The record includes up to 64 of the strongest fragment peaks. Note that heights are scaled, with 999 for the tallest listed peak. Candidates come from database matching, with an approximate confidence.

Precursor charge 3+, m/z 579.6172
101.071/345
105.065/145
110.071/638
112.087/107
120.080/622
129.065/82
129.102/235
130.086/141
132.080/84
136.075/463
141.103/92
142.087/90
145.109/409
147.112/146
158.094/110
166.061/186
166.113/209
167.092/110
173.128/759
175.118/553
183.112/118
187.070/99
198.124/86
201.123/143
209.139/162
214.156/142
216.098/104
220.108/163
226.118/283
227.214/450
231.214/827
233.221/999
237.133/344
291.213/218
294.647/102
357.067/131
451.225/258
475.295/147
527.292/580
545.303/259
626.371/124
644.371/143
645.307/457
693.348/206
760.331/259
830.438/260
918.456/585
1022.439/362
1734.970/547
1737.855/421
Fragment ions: {"175.118": "y1", "451.225": "y3", "226.118": "y3++", "294.647": "y4++", "645.307": "y5", "760.331": "y6", "1022.439": "y8", "545.303": "b4", "644.371": "b5", "830.438": "b7", "158.094": "y1-NH3", "527.292": "b4-H2O", "110.071": "Imm-H", "112.087": "Imm-R-NH3", "120.080": "Imm-F", "145.109": "whole tag"}
What it could be:
* [iTRAQ4plex]-IDATVADFDGHFER - 99%
Molecular formula: C74[13C]3H113N20[15N]O25 | Mass error: +0.6 ppm | Share of listed intensity explained: 37% | Bond coverage: 9 of 13 | Neutral mass: 1735.830 Da

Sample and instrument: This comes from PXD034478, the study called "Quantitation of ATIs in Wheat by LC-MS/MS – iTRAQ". The study's record names Triticum aestivum and Triticum turgidum subsp. durum. Experimental condition: material: wholemeal flour (grain); extract: total extractable protein (50% 1-propanol, Tris-HCl, DTT), tryptic peptides; itraq mix: control cultivar (114, 116) and ATI-silenced line (115, 117). Protein cleavage by trypsin. The instrument used was Q Exactive HF.